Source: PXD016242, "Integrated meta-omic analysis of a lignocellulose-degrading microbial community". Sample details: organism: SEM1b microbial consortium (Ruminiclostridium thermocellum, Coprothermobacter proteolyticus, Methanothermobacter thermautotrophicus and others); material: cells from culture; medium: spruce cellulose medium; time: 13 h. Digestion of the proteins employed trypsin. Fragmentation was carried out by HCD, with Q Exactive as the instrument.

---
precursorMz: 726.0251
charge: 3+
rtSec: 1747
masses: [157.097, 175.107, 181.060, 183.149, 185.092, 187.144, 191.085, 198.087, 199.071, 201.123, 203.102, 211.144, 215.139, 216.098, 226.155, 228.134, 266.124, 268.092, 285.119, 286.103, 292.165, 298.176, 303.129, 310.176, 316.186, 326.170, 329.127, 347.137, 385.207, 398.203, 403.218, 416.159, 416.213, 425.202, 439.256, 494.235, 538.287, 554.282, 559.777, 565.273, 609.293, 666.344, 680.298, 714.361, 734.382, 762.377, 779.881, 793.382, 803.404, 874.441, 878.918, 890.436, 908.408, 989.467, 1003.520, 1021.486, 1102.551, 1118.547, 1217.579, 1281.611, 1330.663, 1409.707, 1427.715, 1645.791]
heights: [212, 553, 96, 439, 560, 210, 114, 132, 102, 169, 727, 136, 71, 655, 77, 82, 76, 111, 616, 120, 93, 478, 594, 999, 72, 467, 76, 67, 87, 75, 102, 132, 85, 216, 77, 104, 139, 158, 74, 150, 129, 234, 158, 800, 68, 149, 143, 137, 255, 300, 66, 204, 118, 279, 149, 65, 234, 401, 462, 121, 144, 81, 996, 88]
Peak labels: 310.176 -> y2+ +YK, 425.202 -> y3+ +D, 538.287 -> y4+ +I, 666.344 -> y5+ +Q, 803.404 -> y6+ +H, 874.441 -> y7+ +A, 989.467 -> y8+ +D, 1102.551 -> y9+ +L, 1217.579 -> y10+ +D, 609.293 -> y10++, 1330.663 -> y11+ +I, 1427.715 -> y12+ +P, 714.361 -> y12++, 779.881 -> y13++ +M, 1645.791 -> y14+ +S, 203.102 -> b2+ +TT, 316.186 -> b3+ +I, 403.218 -> b4+ +S, 292.165 -> y2-H2O+, 1409.707 -> y12-H2O+, 878.918 -> y15-NH3++, 185.092 -> b2-H2O+, 298.176 -> b3-H2O+, 385.207 -> b4-H2O+, 175.107 -> a2+, 183.149 -> PI-CO internal, 187.144 -> TI-CO internal, 198.087 -> SQ-H2O internal, 201.123 -> IS internal, 211.144 -> PI internal, 215.139 -> TI internal, 216.098 -> SQ internal, 266.124 -> HQ internal, 285.119 -> SQS-H2O internal, 303.129 -> SQS internal, 326.170 -> PID internal, 329.127 -> QSM-H2O internal, 347.137 -> QSM internal, 416.213 -> ISQS internal, 439.256 -> PIDL internal, 494.235 -> HQID internal, 554.282 -> PIDLD internal
Proposed sequence: TTISQSMPIDLDAHQIDYK [0.99]
Elemental formula: C94H150N24O33S; Monoisotopic mass: 2175.0518 Da; Error: +0.8 ppm; Share of listed intensity explained: 81%; Bond coverage: 16 of 18; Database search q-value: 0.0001; Organism: Acetivibrio thermocellus; Precursor neutral mass: 2175.053 Da; Order not fixed by the main ion series: Y18-K19